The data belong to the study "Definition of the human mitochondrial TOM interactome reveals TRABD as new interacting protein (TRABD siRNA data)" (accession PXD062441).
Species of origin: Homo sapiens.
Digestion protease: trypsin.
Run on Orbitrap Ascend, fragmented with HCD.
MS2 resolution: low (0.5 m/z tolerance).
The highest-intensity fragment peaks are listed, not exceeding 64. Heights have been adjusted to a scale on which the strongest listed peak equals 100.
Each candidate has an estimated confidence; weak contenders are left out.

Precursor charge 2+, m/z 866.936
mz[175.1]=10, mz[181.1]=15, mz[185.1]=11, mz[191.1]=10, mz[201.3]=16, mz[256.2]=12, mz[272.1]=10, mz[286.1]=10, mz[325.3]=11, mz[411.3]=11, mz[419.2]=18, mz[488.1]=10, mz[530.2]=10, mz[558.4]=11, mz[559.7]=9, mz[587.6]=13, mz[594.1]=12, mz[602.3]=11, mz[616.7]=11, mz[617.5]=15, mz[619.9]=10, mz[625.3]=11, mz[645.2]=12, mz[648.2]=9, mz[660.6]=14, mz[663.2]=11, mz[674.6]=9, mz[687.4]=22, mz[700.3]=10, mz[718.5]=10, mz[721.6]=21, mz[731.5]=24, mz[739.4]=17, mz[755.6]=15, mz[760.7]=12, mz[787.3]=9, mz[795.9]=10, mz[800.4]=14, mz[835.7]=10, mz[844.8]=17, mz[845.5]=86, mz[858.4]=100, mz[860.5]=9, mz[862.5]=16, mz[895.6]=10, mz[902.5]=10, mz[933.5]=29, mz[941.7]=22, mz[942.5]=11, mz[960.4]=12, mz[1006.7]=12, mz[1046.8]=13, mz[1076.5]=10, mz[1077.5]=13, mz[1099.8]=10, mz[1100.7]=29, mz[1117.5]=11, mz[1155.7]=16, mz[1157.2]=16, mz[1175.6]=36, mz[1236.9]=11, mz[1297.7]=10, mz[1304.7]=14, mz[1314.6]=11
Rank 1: (cam)-FSHEEIAMATVTALR
How sure: 0.65
Runners-up: anything else 0.35
Neutral mass: 1731.857 Da
Fragment annotation:
y1	175.1
b3-H2O	411.3
a4	530.2
b4	558.4
y6	660.6
b5	687.4
y13++	721.6
y7	731.5
b6	800.4
y8-NH3	845.5
precursor-H2O++	858.4
y8	862.5
y9	933.5
y10	1046.8
y11	1175.6
y12	1304.7